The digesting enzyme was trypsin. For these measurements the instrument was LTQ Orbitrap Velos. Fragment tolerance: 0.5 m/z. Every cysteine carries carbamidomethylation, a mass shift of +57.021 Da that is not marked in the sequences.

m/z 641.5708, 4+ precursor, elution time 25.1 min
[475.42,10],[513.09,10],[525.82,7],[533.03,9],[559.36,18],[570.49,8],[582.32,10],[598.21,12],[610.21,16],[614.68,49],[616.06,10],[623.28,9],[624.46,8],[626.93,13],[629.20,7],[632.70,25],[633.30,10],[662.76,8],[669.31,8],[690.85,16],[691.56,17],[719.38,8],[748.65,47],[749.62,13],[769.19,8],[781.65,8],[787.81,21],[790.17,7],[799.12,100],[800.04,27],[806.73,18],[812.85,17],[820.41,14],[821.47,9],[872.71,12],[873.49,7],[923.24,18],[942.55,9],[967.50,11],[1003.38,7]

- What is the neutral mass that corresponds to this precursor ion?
  The m/z less the proton mass (1.00728), all multiplied by 4, is 2562.254 Da.

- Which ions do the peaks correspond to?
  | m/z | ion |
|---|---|
| 570.49 | y9(2+) |
| 626.93 | y10(2+) |
| 662.76 | y11(2+) |
| 690.85 | y12(2+) |
| 748.65 | y13(2+) |
| 799.12 | y14(2+) |
| 872.71 | y15(2+) |
| 582.32 | y15(3+) |
| 923.24 | y16(2+) |
| 1003.38 | y17(2+) |
| 669.31 | y17(3+) |
| 559.36 | b5 |
| 719.38 | b6 |
| 820.41 | b7 |
| 967.50 | b8 |
| 790.17 | y14-H2O(2+) |
| 821.47 | b7 13C |

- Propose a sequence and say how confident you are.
  KTETVCTFTDGALVQHQKWEGK
Confidence: firm
Also possible: n/a

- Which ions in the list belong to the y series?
  y9, y10, y11, y12, y13, y14, y15, y16 and y17.